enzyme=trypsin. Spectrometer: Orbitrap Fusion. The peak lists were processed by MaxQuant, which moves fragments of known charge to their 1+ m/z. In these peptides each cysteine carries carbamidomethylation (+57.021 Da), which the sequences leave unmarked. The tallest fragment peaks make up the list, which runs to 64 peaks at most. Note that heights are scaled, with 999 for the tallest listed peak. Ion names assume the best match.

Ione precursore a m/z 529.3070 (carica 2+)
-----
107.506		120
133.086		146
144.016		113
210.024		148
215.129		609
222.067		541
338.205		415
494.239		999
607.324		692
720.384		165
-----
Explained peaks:
* 338.205 = b3
* 494.239 = y4
* 607.324 = y5
Best hit: [-17.0265]-QLLLLSMTR
P(correct): 0.90
Modifications: cyclisation to pyroglutamate on the N-terminus; Elemental formula: C47H84N12O13S; Calculated monoisotopic mass: 1056.6002 Da; Explained intensity: 53%; Bond coverage: 3 of 8; Neutral mass: 1056.599 Da